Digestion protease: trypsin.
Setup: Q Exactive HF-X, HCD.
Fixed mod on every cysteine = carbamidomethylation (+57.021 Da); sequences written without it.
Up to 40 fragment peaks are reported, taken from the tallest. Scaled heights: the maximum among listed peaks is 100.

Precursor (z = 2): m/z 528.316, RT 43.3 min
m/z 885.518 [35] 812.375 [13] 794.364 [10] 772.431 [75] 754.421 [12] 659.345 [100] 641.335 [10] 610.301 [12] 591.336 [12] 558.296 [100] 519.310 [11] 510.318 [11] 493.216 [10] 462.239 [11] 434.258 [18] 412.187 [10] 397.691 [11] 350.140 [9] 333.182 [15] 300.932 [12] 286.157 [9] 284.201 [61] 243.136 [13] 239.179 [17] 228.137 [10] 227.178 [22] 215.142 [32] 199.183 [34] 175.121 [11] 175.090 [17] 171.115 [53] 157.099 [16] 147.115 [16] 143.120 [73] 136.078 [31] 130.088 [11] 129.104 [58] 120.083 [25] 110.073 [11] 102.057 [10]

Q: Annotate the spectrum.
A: 659.345 (y6), 558.296 (y5), 772.431 (y7), 143.120 (a2), 284.201 (b3), 129.104 (y1-18), 171.115 (b2), 885.518 (y8), 199.183 (internal LL-28), 215.142 (internal LT), 227.178 (internal LL), 434.258 (y8-18^2+), 147.115 (y1), 333.182 (y3), 754.421 (y7-18), 130.088 (y1-17), 519.310 (precursor-18^2+), 412.187 (internal PQGE), 641.335 (y6-18), 102.057 (imm E)

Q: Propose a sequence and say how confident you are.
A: GLLLTPQGEK - confident, 99%

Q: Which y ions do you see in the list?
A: y1, y3, y5, y6, y7 and y8.

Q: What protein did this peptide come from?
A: LysR family transcriptional regulator (ccpC, A0A1D2JZU7, Brochothrix thermosphacta), residues 54 to 63.